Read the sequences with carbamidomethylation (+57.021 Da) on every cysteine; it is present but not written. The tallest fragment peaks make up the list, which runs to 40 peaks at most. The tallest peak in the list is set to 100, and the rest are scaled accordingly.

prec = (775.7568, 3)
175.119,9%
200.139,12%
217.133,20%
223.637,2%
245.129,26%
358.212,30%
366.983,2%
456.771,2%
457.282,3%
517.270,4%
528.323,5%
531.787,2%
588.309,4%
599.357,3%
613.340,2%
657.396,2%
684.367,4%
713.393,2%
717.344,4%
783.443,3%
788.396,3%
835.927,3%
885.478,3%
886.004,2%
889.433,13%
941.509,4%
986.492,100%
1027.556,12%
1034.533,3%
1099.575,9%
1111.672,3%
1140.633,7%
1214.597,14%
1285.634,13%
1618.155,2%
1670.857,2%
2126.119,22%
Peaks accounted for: y9 = 986.492, internal PFL = 358.212, internal PF = 245.129, y20 = 2126.119, internal PF-CO = 217.133, y11 = 1214.597, y8 = 889.433, y12 = 1285.634, b2 = 200.139, y10 = 1099.575, y1 = 175.119, y6 = 717.344, y18^2 = 941.509, y4 = 517.270, y5 = 588.309, y7 = 788.396, internal PFLV = 457.282, internal PFLVAA = 599.357, b11 = 1111.672, b9^2 = 456.771
Top candidate: AKPFLVAANKADLPTAEANIDR, 99%
Molecular formula: C103H169N29O32; Calculated mass: 2324.2488 Da; Intensity explained: 84%; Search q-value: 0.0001; From protein: GTP binding protein (NVIE_013600, A0A060HG46); Location: 229-250; Species: Nitrososphaera viennensis; Precursor neutral mass: 2324.249 Da; Order not fixed by the main ion series: A1-K2, P3-F4, L5-N9, N19-D21

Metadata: The sample is from Nitrososphaera viennensis EN76. Conditions of this sample: strain: EN76; material: cells; treatment: copper limitation (TETA chelator); time: 13 days; extract: TRIzol protein extract. Peptides were produced with trypsin as the protease. The mass spectrometer used for acquisition was Q Exactive Plus. These are deconvoluted peaks, so an ion of higher charge, the precursor included, can appear at its 1+ m/z.